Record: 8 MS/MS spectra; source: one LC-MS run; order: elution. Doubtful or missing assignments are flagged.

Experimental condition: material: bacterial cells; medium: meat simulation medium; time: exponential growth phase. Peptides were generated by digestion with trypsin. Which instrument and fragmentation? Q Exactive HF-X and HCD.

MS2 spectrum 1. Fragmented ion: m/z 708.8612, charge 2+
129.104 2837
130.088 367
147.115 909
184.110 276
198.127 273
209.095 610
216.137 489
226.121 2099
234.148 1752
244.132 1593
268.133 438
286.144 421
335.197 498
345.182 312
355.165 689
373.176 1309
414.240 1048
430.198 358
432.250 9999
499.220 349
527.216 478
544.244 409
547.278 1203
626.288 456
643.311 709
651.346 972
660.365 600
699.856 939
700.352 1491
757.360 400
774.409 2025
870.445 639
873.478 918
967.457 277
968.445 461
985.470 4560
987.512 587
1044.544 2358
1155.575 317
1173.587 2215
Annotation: 147.115 y1 +K, 234.148 y2 +S, 335.197 y3 +T, 432.250 y4 +P, 547.278 y5 +D, 660.365 y6 +L, 774.409 y7 +N, 873.478 y8 +V, 1044.544 y10 +GN, 1173.587 y11 +E, 651.346 y12(2+) +K, 244.132 b2 +DK, 373.176 b3 +E, 430.198 b4 +G, 544.244 b5 +N, 643.311 b6 +V, 757.360 b7 +N, 870.445 b8 +L, 985.470 b9 +D, 129.104 y1-H2O, 130.088 y1-NH3, 414.240 y4-H2O, 1155.575 y11-H2O, 226.121 b2-H2O, 355.165 b3-H2O, 527.216 b5-NH3, 626.288 b6-NH3, 967.457 b9-H2O, 968.445 b9-NH3, 216.137 a2, 345.182 a3, 699.856 prec-H2O(2+), 700.352 prec-NH3(2+), 268.133 PTS-H2O internal, 286.144 PTS internal
Ranked matches:
  DKEGNVNLDPTSK 99%

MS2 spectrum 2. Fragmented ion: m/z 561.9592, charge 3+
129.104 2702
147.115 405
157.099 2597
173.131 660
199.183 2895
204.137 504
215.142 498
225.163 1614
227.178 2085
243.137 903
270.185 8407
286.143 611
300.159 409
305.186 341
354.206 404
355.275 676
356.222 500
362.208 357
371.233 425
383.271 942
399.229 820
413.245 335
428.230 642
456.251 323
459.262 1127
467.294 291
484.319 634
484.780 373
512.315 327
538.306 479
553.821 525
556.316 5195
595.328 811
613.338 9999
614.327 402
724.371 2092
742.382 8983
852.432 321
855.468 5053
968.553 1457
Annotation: 147.115 y1 +K
Ranked matches:
  EEVVAQHNMSLDLAK 55%

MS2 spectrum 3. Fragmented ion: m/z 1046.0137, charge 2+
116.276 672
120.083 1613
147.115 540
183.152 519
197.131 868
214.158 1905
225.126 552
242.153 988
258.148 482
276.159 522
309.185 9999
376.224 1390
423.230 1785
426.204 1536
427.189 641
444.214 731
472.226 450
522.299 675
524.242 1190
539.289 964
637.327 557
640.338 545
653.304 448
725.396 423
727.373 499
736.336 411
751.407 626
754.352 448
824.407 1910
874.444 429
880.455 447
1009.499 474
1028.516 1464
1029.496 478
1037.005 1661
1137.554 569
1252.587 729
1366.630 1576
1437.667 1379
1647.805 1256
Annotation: 147.115 y1 +K, 276.159 y2 +E, 423.230 y3 +F, 522.299 y4 +V, 751.407 y6 +TQ, 880.455 y7 +E, 1009.499 y8 +E, 1137.554 y9 +Q, 1252.587 y10 +D, 1366.630 y11 +N, 1437.667 y12 +A, 1647.805 y14 +PL, 824.407 y14(2+), 242.153 b2 +QI, 444.214 b4 +SD, 725.396 b7 +PLA, 258.148 y2-H2O, 225.126 b2-NH3, 426.204 b4-H2O, 427.189 b4-NH3, 524.242 b5-NH3, 637.327 b6-NH3, 214.158 a2, 1037.005 prec-H2O(2+), 120.083 imm F
Ranked matches:
  QISDPLANDQEETQVFEK 99%

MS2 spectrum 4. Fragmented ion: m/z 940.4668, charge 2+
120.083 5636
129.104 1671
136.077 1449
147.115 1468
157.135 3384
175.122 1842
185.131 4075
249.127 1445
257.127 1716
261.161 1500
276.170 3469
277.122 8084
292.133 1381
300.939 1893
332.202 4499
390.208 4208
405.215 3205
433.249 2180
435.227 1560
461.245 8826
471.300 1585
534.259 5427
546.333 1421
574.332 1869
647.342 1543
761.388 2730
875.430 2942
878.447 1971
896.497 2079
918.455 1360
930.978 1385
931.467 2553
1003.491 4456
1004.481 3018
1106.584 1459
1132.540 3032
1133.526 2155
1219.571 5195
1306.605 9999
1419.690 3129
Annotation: 175.122 y1 +R, 276.170 y2 +T, 405.215 y3 +E, 534.259 y4 +E, 647.342 y5 +I, 761.388 y6 +N, 875.430 y7 +N, 1003.491 y8 +Q, 1132.540 y9 +E, 1219.571 y10 +S, 1306.605 y11 +S, 1419.690 y12 +L, 185.131 b2 +AI, 332.202 b3 +F, 461.245 b4 +E, 574.332 b5 +L, 157.135 a2, 433.249 a4, 546.333 a5, 931.467 prec-H2O(2+), 249.127 FE-CO internal, 261.161 IF internal, 277.122 FE internal, 390.208 IFE internal, 120.083 imm F
Ranked matches:
  AIFELSSEQNNIEETR 99%

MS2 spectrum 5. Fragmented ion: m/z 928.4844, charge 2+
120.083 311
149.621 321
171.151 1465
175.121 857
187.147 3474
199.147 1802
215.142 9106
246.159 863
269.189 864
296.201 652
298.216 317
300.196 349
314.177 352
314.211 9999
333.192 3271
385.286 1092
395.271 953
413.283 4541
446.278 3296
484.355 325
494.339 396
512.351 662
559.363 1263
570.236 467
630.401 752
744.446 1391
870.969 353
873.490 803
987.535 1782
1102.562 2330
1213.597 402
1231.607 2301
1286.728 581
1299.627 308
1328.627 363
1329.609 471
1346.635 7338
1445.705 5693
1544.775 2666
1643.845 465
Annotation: 1286.728 y12, 870.969 y16(2+), 570.236 b5, 314.211 y3-NH3, 120.083 imm F
Ranked matches:
  DYGPHPFAVDLNQAAIK 55%
  SGGSRSFSTASAITPSVSR at M+1 10%
Another sequence also explains some of the peaks.

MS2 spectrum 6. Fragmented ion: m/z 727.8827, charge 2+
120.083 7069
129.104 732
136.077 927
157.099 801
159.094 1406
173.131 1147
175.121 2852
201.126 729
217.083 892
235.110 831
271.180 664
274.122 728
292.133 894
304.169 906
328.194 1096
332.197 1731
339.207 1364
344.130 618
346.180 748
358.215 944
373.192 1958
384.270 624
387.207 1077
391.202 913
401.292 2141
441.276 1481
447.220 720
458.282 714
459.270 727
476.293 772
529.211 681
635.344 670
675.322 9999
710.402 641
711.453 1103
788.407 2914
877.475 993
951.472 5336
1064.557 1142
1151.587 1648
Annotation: 332.197 y3 +GQK, 447.220 y4 +D, 675.322 y6 +PM, 788.407 y7 +L, 951.472 y8 +Y, 1064.557 y9 +I, 1151.587 y10 +S, 157.099 b2 +VG, 304.169 b3 +F, 391.202 b4 +S, 373.192 b4-H2O, 129.104 a2, 173.131 SI-CO internal, 201.126 SI internal, 235.110 FS internal, 274.122 GFS-H2O internal, 292.133 GFS internal, 344.130 PMD internal, 529.211 PMDGQ internal, 120.083 imm F, 136.077 imm Y
Ranked matches:
  VGFSIYLPMDGQK 99%

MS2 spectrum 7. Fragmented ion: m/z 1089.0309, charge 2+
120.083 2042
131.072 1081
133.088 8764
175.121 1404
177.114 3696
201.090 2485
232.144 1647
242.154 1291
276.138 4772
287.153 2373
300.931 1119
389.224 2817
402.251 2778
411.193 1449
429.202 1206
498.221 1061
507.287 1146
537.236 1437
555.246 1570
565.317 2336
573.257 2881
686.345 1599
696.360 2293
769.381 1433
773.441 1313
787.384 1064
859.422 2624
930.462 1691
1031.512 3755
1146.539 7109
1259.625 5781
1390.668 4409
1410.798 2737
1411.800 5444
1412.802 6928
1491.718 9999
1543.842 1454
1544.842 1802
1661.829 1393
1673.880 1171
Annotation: 175.121 y1 +R, 232.144 y2 +G, 402.251 y4 +GL, 565.317 y5 +Y, 696.360 y6 +M, 859.422 y7 +Y, 930.462 y8 +A, 1259.625 y11 +IDT, 1390.668 y12 +M, 1491.718 y13 +T, 1661.829 y15 +GI, 201.090 b2 +EA, 429.202 b4 +LD, 573.257 b6 +SG, 686.345 b7 +I, 1031.512 b10 +TMI, 411.193 b4-H2O, 498.221 b5-H2O, 555.246 b6-H2O, 769.381 b8-H2O
Ranked matches:
  EALDSGITMIDTAYMYGLGR 99%

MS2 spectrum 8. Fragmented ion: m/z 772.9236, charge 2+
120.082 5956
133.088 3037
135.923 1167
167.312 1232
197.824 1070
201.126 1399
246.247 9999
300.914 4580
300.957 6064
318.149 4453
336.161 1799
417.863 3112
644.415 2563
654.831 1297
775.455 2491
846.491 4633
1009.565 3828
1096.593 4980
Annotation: 644.415 y6, 775.455 y7 +M, 846.491 y8 +A, 1009.565 y9 +Y, 1096.593 y10 +S, 336.161 b3 +TSF, 318.149 b3-H2O, 201.126 LS internal, 120.082 imm F
Ranked matches:
  TSFLSYAMSVIVAR 90%